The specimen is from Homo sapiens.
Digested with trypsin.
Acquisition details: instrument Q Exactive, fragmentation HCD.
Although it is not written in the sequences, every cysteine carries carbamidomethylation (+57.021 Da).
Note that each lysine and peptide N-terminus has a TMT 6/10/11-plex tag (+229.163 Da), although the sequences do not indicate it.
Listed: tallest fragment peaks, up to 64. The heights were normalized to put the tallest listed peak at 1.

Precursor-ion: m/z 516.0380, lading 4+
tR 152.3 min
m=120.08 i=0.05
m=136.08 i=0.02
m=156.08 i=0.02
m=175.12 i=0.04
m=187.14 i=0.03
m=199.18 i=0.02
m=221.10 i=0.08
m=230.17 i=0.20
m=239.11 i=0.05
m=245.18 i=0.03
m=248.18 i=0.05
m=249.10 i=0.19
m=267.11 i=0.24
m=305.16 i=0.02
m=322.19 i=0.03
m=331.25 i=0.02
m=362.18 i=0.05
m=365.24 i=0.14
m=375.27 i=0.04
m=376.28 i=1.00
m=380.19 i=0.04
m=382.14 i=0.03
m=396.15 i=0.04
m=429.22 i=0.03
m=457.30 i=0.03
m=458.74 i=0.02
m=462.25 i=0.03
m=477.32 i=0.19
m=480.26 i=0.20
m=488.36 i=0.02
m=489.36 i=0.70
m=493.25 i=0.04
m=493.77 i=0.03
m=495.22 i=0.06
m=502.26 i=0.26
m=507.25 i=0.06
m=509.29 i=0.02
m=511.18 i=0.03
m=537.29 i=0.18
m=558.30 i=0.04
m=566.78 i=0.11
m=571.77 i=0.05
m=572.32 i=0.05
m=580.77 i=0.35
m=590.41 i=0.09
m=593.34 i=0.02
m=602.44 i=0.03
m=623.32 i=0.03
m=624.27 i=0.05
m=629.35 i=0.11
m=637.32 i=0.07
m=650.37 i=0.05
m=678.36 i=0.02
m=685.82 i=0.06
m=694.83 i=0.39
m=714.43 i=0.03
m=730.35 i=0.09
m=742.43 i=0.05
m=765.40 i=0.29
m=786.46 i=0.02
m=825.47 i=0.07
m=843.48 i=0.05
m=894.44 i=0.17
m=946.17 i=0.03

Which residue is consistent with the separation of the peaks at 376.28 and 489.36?
The two peaks differ by 113.08; this matches leucine or isoleucine (L/I), residue mass 113.08.

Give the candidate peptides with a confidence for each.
{"SGYIDEHELDALLK": 0.99}

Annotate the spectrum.
y1	376.28
y2	489.36
y2^2	245.18
y3	602.44
b3	537.29
b4	650.37
b5	765.40
b6	894.44
b8^2	580.77
b9^2	637.32
b10^2	694.83
b11^2	730.35
b7-H2O^2	507.25
b8-H2O^2	571.77
b10-H2O^2	685.82
a3	509.29
internal-EH-CO	239.11
internal-EH-H2O	249.10
internal-EH	267.11
internal-HEL-H2O	362.18
internal-HEL	380.19
internal-DEH	382.14
internal-EHE	396.15
internal-IDEH	495.22
internal-DEHE	511.18
immonium Y	136.08
tag ion	230.17

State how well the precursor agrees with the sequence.
We calculate m/z 516.0372, so the error is +1.6 ppm.